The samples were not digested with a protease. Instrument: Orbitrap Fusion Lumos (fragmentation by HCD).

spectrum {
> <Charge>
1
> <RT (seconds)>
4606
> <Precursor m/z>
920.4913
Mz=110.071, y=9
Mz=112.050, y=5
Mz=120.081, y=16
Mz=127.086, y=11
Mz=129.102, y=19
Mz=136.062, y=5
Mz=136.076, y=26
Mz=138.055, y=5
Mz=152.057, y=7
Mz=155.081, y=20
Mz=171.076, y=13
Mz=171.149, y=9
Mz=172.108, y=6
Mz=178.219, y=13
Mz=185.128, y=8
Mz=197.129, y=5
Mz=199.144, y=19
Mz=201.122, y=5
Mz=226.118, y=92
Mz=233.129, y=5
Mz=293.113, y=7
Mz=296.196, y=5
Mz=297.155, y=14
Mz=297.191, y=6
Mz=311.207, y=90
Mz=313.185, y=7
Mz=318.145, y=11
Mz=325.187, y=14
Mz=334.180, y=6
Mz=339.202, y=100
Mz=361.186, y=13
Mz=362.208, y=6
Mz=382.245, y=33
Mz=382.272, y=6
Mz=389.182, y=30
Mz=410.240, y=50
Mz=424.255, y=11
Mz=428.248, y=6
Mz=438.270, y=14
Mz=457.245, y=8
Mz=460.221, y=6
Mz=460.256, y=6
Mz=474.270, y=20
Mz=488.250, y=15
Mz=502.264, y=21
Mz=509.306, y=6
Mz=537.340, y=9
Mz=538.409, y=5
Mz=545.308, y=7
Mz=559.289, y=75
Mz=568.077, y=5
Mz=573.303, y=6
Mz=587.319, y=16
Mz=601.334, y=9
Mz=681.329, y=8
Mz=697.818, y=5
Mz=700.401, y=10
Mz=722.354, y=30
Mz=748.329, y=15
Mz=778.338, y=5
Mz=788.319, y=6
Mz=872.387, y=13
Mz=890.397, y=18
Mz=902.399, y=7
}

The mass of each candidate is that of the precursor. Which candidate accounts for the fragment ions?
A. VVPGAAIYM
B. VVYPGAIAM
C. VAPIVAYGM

Answer: B

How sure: 99%
Interpreted peaks: y6 (559.29) | y7 (722.35) | immonium Y (136.08) | b2 (199.14) | b6 (587.32) | b7 (700.40) | a2 (171.15) | b3 (362.21) | y3 (334.18)